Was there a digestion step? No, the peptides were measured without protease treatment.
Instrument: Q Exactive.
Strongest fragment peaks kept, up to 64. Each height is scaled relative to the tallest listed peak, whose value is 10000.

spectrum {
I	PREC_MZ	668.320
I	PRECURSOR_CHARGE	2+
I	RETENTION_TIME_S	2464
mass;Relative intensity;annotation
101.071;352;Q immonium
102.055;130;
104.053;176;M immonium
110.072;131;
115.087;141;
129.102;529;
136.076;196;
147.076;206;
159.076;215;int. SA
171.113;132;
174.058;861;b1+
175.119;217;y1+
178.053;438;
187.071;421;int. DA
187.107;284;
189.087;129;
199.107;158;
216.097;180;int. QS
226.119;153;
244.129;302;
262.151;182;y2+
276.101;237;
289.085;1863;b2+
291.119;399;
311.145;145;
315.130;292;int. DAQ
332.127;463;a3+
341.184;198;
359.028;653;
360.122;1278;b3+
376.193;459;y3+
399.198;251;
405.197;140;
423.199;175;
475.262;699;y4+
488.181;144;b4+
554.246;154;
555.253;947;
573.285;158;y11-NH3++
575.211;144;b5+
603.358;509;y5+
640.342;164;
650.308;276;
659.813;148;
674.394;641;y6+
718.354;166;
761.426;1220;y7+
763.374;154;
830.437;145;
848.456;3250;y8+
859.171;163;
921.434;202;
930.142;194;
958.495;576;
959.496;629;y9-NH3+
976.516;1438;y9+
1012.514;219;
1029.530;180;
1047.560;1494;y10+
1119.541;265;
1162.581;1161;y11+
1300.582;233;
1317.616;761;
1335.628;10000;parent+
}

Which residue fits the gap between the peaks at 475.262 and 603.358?
The separation is 128.096, consistent with lysine (K) at residue mass 128.095.

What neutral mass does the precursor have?
With 1.00728 as the proton mass, (m/z − 1.00728) × 2 = 1334.625 Da.

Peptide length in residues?
12 residues.

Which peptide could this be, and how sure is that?
(ac)-MDAQSSAKVNSR (confidence 0.99)